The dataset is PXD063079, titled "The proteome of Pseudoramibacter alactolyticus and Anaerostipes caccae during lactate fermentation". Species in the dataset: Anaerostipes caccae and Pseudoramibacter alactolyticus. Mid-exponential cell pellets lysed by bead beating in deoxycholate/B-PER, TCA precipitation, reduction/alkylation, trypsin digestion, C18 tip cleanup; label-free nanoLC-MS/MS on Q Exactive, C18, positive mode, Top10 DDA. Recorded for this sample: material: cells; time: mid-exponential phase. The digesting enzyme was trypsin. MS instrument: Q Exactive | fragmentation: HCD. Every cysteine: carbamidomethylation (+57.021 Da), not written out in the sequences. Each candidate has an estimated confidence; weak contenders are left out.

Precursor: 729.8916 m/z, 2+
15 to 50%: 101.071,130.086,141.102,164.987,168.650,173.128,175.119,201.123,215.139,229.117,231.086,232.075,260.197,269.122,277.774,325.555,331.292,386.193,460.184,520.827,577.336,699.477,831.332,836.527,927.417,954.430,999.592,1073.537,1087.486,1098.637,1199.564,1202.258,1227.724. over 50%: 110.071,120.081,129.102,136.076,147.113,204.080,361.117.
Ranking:
1. CAEVYHALAALLK, very high
Modified residues: only the fixed ones
Calculated mass: 1457.7701 Da
Matched intensity: 62%
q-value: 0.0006
Stretches of unproven order: C1-A2, L8-L11
Peak labels: y1 = 147.113, y2 = 260.197, y7 = 699.477, y8 = 836.527, y9 = 999.592, y11 = 1227.724, b2 = 232.075, b3 = 361.117, b4 = 460.184, b7 = 831.332, b11 = 1199.564, y1-18 = 129.102, y1-17 = 130.086, a2 = 204.080, EV-28 internal = 201.123, EV internal = 229.117, imm H = 110.071, imm Y = 136.076